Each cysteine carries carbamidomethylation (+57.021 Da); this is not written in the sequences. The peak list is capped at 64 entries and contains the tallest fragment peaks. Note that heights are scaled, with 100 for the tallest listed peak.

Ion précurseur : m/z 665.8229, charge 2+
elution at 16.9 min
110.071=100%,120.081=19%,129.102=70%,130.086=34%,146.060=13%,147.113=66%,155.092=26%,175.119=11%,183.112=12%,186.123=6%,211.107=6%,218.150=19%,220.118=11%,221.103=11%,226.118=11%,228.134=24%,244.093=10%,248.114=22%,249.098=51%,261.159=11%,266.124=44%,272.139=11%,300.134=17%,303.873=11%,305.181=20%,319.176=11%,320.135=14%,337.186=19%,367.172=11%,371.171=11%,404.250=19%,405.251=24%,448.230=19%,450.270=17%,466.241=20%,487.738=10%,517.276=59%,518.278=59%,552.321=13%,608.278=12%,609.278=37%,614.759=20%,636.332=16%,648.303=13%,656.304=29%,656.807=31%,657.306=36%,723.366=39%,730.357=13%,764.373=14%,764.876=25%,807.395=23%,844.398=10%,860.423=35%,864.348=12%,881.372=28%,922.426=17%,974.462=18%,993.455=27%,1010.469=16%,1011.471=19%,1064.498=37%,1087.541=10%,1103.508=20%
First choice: LNENHSGELW[+3.9949]K - 90%
Molecular formula: C57H87N17O20
Calculated mass: 1329.6313 Da
Intensity explained: 41%
Bond coverage: 9 of 10
Protein match: Scaffold protein ILK (ILK, Q13418)
Location: 199-209
Taxon: Homo sapiens
Observed mass: 1329.631 Da
Order not fixed by the main ion series: G7-E8
Peak labels:
110.071	imm H
129.102	y1-H2O
130.086	y1-NH3
147.113	y1
211.107	b2-NH3
228.134	b2
319.176	y2-H2O
337.186	y2
450.270	y3
487.738	y8++
608.278	b5
609.278	y10++
636.332	y5
657.306	parent-NH3++
723.366	y6
860.423	y7
864.348	b8-NH3
881.372	b8
974.462	y8
1103.508	y9

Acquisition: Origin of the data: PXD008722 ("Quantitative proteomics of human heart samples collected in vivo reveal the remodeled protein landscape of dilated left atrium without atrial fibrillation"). Organism(s): Homo sapiens. Recorded for this sample: material: right atrium biopsy; clinical group: mitral valve regurgitation; fraction: 1. Protease: trypsin. Acquisition details: instrument Q Exactive, fragmentation HCD.